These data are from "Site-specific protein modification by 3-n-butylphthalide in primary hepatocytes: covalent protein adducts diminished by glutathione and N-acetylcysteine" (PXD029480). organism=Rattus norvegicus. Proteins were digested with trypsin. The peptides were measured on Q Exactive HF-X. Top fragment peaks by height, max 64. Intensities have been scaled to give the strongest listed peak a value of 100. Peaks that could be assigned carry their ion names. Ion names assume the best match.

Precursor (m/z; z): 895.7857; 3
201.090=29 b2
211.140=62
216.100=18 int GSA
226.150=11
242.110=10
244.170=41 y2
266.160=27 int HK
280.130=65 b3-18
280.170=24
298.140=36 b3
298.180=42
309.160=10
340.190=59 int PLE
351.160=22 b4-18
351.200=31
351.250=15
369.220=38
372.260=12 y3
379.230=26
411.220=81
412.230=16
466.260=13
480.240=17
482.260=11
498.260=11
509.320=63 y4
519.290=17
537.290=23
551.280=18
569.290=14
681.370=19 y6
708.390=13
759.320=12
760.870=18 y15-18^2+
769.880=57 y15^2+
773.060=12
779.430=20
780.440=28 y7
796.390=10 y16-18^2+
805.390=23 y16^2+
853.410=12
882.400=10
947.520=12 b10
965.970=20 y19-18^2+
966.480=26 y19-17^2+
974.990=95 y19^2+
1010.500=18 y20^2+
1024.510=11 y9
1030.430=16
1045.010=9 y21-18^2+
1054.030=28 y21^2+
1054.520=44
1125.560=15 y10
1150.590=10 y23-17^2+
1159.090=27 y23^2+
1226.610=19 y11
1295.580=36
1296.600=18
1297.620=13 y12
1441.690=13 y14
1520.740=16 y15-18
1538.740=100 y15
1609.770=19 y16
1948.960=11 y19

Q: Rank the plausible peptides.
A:
1. EAPAPISAPLEAPGSATTEDVGDHKPK, 99%

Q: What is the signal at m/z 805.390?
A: At m/z 805.390 the ion is y16^2+, which denotes the last 16 residues (APGSATTEDVGDHKPK), charge 2+.

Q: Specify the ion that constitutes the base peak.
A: The annotation at m/z 1538.740 is y15, which stands for the last 15 residues (PGSATTEDVGDHKPK), charge 1+.

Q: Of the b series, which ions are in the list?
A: b2, b3 and b10.